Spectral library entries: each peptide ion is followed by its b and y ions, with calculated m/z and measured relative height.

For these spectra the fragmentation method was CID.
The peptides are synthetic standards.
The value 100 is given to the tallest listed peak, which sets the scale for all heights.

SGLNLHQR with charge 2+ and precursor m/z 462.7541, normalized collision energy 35
175.1190  8 (y1)
258.1448  10 (b3)
277.1639  3 (y4^2)
303.1775  34 (y2)
334.1854  33 (y5^2)
372.1878  15 (b4)
390.7274  37 (y6^2)
419.2381  15 (y7^2)
440.2365  100 (y3)
485.2718  13 (b5)
553.3205  36 (y4)
622.3307  22 (b6)
667.3634  43 (y5)
750.3893  8 (b7)
780.4475  2 (y6)

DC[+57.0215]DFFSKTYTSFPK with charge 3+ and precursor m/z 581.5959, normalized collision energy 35
244.1656  7 (y2)
276.0649  10 (b2)
371.6921  2 (y6^2)
391.2340  9 (y3)
422.2160  1 (y7^2)
450.6815  2 (b7^2)
478.2660  7 (y4)
486.2635  3 (y8^2)
501.2053  5 (b8^2)
529.7795  5 (y9^2)
538.1602  3 (b4)
603.3137  18 (y10^2)
633.2608  2 (b10^2)
676.8479  22 (y11^2)
685.2286  3 (b5)
734.3614  100 (y12^2)
742.3770  9 (y6)
772.2607  3 (b6)
814.3767  2 (y13^2)
843.4247  6 (y7)
900.3557  2 (b7)
1001.4033  3 (b8)

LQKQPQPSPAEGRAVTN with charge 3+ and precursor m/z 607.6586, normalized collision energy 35
234.1084  4 (y2)
242.1499  11 (b2)
298.1818  4 (b5^2)
362.2110  9 (b6^2)
373.6932  1 (y7^2)
410.7374  1 (b7^2)
454.2534  38 (b8^2)
457.7382  47 (y9^2)
498.3035  11 (b4)
501.2542  2 (y10^2)
502.7798  2 (b9^2)
538.2984  6 (b10^2)
549.7805  47 (y11^2)
560.3151  1 (y5)
595.3562  10 (b5)
617.3365  7 (y6)
662.3362  19 (y13^2)
709.3810  3 (b13^2)
723.4148  21 (b6)
726.3655  2 (y14^2)
744.8995  6 (b14^2)
746.3792  7 (y7)
790.4130  100 (y15^2)
794.4337  24 (b15^2)
817.4163  7 (y8)
844.9576  17 (b16^2)
854.4423  9 (y16^2)
907.4996  17 (b8)
914.4690  34 (y9)
1001.5010  2 (y10)
1098.5538  7 (y11)

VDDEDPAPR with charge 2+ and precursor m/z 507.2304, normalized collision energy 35
175.1190  2 (y1)
215.1026  14 (b2)
272.1717  12 (y2)
330.1296  8 (b3)
343.2088  4 (y3)
400.1827  3 (y7^2)
440.2616  100 (y4)
457.6961  2 (y8^2)
459.1722  11 (b4)
555.2885  30 (y5)
574.1991  48 (b5)
671.2519  1 (b6)
684.3311  11 (y6)
742.2890  11 (b7)
799.3581  46 (y7)
839.3417  1 (b8)
914.3850  12 (y8)

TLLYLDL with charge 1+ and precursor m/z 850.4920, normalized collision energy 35
247.1288  1 (y2)
328.2231  17 (b3)
360.2129  12 (y3)
491.2864  38 (b4)
523.2762  26 (y4)
604.3705  75 (b5)
636.3603  28 (y5)
719.3974  100 (b6)

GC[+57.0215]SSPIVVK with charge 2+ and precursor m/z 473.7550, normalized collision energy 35
147.1128  3 (y1)
218.0594  39 (b2)
246.1812  9 (y2)
305.0914  13 (b3)
321.7129  5 (y6^2)
345.2496  4 (y3)
392.1234  19 (b4)
445.2442  9 (y8^2)
458.3337  17 (y4)
489.1762  2 (b5)
555.3865  20 (y5)
602.2603  2 (b6)
642.4185  27 (y6)
701.3287  9 (b7)
729.4505  100 (y7)
800.3971  11 (b8)

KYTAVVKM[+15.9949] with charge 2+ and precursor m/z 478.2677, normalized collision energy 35
166.0532  30 (y1)
246.6461  18 (y4^2)
292.1656  26 (b2)
294.1482  30 (y2)
331.6972  1 (b6^2)
393.2133  42 (b3)
395.7447  1 (b7^2)
414.2202  4 (y7^2)
464.2504  7 (b4)
492.2850  14 (y4)
563.3221  46 (y5)
662.3872  45 (b6)
664.3698  86 (y6)
790.4822  52 (b7)
827.4332  100 (y7)

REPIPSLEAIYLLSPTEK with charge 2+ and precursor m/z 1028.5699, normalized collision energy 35
377.2031  6 (y3)
383.2037  2 (b3)
474.2558  68 (y4)
496.2878  23 (b4)
497.2718  15 (b9^2)
553.8138  13 (b10^2)
561.2878  59 (y5)
593.3406  4 (b5)
632.3452  1 (y11^2)
635.3455  20 (b11^2)
674.3719  27 (y6)
680.3726  8 (b6)
688.8872  1 (y12^2)
691.8876  8 (b12^2)
732.4033  2 (y13^2)
748.4296  6 (b13^2)
780.9296  2 (y14^2)
787.4560  28 (y7)
791.9456  5 (b14^2)
793.4567  11 (b7)
840.4720  3 (b15^2)
885.9980  4 (y16^2)
890.9958  4 (b16^2)
922.4993  33 (b8)
950.5193  44 (y8)
955.5171  8 (b17^2)
993.5364  33 (b9)
1063.6034  8 (y9)
1106.6205  58 (b10)
1134.6405  15 (y10)
1263.6831  6 (y11)
1269.6837  47 (b11)
1376.7672  2 (y12)
1382.7678  50 (b12)
1495.8519  100 (b13)
1560.8519  21 (y14)
1582.8839  100 (b14)
1770.9888  10 (y16)
1780.9844  3 (b16)
1900.0314  3 (y17)
1910.0270  8 (b17)

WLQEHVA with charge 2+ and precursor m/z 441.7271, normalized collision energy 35
189.1234  6 (y2)
228.1161  1 (y4^2)
292.1454  2 (y5^2)
300.1707  44 (b2)
326.1823  6 (y3)
347.6690  3 (b5^2)
348.6874  4 (y6^2)
397.2032  41 (b6^2)
428.2292  41 (b3)
455.2249  16 (y4)
557.2719  1 (b4)
583.2834  100 (y5)
694.3307  11 (b5)
696.3675  19 (y6)
793.3992  1 (b6)

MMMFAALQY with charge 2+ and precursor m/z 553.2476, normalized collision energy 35
182.0812  27 (y1)
263.0883  2 (b2)
310.1397  18 (y2)
394.1287  4 (b3)
423.2238  86 (y3)
494.2609  27 (y4)
541.1971  6 (b4)
565.2980  6 (y5)
612.2343  30 (b5)
683.2714  100 (b6)
712.3665  5 (y6)
796.3554  22 (b7)
843.4069  4 (y7)
924.4140  57 (b8)
974.4474  1 (y8)

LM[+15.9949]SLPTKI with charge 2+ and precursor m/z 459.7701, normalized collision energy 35
260.1969  17 (y2)
261.1267  25 (b2)
329.7103  5 (y6^2)
348.1588  14 (b3)
361.2445  5 (y3)
394.2227  13 (b7^2)
403.2280  12 (y7^2)
558.2956  1 (b5)
571.3813  10 (y5)
658.4134  100 (y6)
659.3433  45 (b6)
787.4382  12 (b7)
805.4488  7 (y7)

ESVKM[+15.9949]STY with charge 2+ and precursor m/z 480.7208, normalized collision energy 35
182.0812  100 (y1)
283.1288  21 (y2)
370.1609  4 (y3)
372.6835  50 (y6^2)
390.1838  18 (b7^2)
517.1963  11 (y4)
645.2913  32 (y5)
744.3597  18 (y6)
779.3604  29 (b7)

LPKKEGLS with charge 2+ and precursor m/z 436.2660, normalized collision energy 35
211.1441  4 (b2)
327.2027  17 (b6^2)
331.1976  18 (y6^2)
339.2391  1 (b3)
379.7240  100 (y7^2)
383.7447  10 (b7^2)
405.1980  2 (y4)
533.2930  6 (y5)
653.3981  7 (b6)
661.3879  16 (y6)
758.4407  11 (y7)
766.4822  1 (b7)